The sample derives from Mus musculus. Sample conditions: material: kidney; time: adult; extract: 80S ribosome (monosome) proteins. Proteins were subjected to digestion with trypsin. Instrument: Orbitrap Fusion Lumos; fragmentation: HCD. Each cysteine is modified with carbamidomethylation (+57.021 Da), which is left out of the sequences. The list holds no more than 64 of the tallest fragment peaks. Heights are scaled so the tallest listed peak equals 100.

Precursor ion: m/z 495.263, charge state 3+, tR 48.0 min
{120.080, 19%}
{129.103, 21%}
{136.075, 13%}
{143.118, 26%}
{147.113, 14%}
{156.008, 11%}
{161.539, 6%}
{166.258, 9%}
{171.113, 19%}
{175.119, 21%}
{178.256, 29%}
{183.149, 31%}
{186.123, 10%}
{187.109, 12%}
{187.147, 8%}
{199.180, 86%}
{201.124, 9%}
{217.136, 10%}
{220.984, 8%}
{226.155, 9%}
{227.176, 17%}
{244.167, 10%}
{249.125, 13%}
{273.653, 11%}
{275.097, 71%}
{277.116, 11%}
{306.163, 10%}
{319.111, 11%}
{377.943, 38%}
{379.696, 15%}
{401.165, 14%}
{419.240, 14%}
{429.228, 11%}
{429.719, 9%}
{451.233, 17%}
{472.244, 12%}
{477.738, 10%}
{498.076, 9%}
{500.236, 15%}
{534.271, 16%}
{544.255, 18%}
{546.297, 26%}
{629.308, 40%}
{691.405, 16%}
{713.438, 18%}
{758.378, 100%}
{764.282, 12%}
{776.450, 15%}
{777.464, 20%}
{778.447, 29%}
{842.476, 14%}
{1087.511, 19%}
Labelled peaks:
m/z 147.113: y1
m/z 546.297: y5
m/z 273.653: y5^2
m/z 758.378: y7
m/z 379.696: y7^2
m/z 429.228: y8^2
m/z 1087.511: y10
m/z 544.255: y10^2
m/z 629.308: y12^2
m/z 227.176: b2
m/z 129.103: y1-18
m/z 477.738: y9-18^2
m/z 199.180: a2
m/z 401.165: GIDD internal
Possible identities: {"LIGIDDVPDARGDK": "90%"}
Elemental formula: C63H106N18O23 | Calculated mass: 1482.7678 Da | Species: Mus musculus | Order taken from the database: G3-I4, P8-D9, A10-D13